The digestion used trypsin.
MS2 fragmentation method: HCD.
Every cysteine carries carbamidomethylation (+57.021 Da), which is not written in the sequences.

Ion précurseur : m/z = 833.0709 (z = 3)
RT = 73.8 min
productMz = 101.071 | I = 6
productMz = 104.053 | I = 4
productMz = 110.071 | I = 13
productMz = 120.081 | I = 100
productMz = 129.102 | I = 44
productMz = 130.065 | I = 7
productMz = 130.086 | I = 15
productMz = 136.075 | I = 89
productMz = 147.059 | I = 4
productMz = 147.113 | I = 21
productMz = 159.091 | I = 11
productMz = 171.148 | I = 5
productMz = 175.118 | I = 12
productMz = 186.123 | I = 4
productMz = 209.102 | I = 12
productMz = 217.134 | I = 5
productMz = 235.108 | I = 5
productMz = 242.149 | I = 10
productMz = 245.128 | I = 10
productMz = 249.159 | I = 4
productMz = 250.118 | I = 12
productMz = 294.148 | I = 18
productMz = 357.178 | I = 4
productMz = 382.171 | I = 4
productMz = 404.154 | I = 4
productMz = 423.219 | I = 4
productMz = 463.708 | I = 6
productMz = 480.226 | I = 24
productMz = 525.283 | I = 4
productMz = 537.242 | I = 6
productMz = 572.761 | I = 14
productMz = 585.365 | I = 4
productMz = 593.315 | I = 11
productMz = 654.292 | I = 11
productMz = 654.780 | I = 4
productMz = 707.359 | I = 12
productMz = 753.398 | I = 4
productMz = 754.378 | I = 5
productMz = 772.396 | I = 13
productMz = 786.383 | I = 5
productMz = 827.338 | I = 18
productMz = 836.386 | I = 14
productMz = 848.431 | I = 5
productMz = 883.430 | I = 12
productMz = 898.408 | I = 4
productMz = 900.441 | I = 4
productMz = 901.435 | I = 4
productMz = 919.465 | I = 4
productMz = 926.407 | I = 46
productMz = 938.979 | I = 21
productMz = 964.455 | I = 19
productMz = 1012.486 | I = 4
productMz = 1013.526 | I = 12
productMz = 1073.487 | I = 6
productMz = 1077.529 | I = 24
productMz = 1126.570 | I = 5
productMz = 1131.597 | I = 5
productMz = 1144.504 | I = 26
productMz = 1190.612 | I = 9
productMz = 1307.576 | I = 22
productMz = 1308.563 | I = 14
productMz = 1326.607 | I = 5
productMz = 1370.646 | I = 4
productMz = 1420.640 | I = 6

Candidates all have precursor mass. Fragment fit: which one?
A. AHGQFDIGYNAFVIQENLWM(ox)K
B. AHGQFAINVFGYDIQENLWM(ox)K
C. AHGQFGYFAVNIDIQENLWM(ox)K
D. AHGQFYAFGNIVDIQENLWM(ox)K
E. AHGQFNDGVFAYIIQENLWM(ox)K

E

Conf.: near certain, 99%
Interpreted peaks: {"immonium Q": 101.071, "immonium M": 104.053, "immonium H": 110.071, "immonium F": 120.081, "y1-H2O": 129.102, "y1-NH3": 130.086, "immonium Y": 136.075, "y1": 147.113, "immonium W": 159.091, "b2": 209.102, "internal-AY": 235.108, "internal-IQ": 242.149, "y2": 294.148, "internal-ENL": 357.178, "b9^2+": 463.708, "y3": 480.226, "b10^2+": 537.242, "b11^2+": 572.761, "y4": 593.315, "b12^2+": 654.292, "y5": 707.359, "y6-CH4SO": 772.396, "b8": 827.338, "y6": 836.386, "a9": 898.408, "b9": 926.407, "y7": 964.455, "b10": 1073.487, "y8": 1077.529, "b11": 1144.504, "y9": 1190.612, "b12": 1307.576, "b13": 1420.640}